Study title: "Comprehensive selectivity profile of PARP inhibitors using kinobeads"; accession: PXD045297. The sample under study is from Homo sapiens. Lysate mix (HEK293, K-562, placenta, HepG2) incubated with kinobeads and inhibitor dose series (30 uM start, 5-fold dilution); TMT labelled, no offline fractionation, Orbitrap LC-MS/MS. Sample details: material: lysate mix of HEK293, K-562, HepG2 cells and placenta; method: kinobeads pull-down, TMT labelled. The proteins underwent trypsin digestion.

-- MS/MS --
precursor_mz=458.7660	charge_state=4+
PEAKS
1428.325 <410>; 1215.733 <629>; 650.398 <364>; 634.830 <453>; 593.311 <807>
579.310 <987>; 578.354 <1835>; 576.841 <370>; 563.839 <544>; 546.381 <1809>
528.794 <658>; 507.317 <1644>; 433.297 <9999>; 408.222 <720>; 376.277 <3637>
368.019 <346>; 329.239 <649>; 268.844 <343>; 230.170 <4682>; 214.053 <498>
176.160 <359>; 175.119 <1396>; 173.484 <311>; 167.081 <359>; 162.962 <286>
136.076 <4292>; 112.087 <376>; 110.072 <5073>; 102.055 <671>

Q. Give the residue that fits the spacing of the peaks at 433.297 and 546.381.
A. Observed 113.084, residue mass 113.084, matched to leucine or isoleucine (L/I).

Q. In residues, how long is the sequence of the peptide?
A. It has 11 residues.

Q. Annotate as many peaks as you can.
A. 102.055 immonium E | 110.072 immonium H | 112.087 immonium R-NH3 | 136.076 immonium Y | 230.170 whole tag | 376.277 y1+ | 408.222 b4++ | 433.297 y2+ | 528.794 b6++ | 546.381 y3+ | 593.311 b7++ | 634.830 b8-H2O++

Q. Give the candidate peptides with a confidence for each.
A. (tmt)-HRYELQETLGK(tmt), 99%

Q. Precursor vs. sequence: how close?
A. Compared with the calculated m/z (458.7662), the error amounts to -0.5 ppm.

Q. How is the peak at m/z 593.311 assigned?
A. m/z 593.311: b7++, the first 7 residues (HRYELQE), charge 2+.

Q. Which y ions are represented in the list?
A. y1, y2 and y3.

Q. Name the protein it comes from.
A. NUAK family SNF1-like kinase 1 (NUAK1, O60285), residues 53 to 63.